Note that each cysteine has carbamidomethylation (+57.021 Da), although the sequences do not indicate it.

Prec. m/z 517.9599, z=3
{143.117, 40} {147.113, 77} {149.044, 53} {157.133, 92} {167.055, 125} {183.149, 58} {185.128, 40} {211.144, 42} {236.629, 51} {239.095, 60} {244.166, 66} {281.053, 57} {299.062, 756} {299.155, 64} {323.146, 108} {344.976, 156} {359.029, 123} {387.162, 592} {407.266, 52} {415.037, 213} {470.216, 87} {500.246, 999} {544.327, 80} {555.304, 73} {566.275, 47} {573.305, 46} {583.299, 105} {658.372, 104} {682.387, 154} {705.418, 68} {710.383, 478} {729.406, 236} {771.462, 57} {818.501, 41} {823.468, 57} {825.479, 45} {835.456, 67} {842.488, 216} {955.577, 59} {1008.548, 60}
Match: RDDIPLLANHFLK [0.98]
PTMs: none | Theoretical neutral mass: 1550.8569 Da | Precursor mass error: +0.6 ppm | Bond coverage: 9 of 12 | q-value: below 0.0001 | Protein's organism: Bdellovibrio bacteriovorus | Precursor neutral mass: 1550.858 Da
Peaks accounted for:
| m/z | ion |
|---|---|
| 147.113 | y1 |
| 407.266 | y3 |
| 544.327 | y4 |
| 658.372 | y5 |
| 729.406 | y6 |
| 842.488 | y7 |
| 955.577 | y8 |
| 387.162 | b3 |
| 500.246 | b4 |
| 299.155 | b5(2+) |
| 710.383 | b6 |
| 823.468 | b7 |
| 1008.548 | b9 |
| 573.305 | b10(2+) |
| 682.387 | a6 |
| 157.133 | internal LA-28 |
| 183.149 | internal IP-28 |
| 185.128 | internal LA |
| 211.144 | internal IP |
| 323.146 | internal ANH |
| 470.216 | internal ANHF |

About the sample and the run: Recorded for this sample: organism: Bdellovibrio bacteriovorus; material: cells; extract: whole cell extract; method: Q Exactive, HCD, 120 min gradient. Enzyme: trypsin. The fragmentation method was HCD.